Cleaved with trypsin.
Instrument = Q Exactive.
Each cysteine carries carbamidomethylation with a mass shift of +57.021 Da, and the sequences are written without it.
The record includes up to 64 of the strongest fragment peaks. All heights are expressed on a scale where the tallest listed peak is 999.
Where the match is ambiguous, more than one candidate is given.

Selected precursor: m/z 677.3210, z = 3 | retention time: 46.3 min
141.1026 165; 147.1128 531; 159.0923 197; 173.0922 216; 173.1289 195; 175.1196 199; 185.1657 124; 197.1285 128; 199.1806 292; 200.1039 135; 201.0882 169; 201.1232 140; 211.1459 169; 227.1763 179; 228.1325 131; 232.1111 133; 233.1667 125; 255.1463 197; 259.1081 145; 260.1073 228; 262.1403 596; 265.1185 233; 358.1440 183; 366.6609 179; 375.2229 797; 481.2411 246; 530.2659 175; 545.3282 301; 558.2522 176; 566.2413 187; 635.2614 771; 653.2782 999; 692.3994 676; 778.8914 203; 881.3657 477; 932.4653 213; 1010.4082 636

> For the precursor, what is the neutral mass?
2028.941 Da. Working: subtract the proton mass 1.00728 from the m/z, then multiply by 3.

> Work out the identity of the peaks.
147.11 y1 +K; 262.14 y2 +D; 375.22 y3 +L; 545.33 y5 +GI; 692.40 y6 +F; 566.24 b4; 653.28 b5 +S; 881.37 b7 +PM; 1010.41 b8 +E; 932.47 y8-NH3; 635.26 b5-H2O; 366.66 b6-H2O 2+; 173.09 internal EA-CO; 199.18 internal IL-CO; 200.10 internal AQ; 201.09 internal EA; 227.18 internal IL; 358.14 internal PME

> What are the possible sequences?
DRYMSPMEAQEFGILDK
Est. probability: 99%

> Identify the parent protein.
ATP-dependent Clp protease proteolytic subunit, mitochondrial (Clpp, O88696), residues 223 to 239.

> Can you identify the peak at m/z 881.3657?
The peak at m/z 881.3657 belongs to b7, i.e. the first 7 residues (DRYMSPM), charge 1+.

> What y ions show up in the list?
y1, y2, y3, y5 and y6.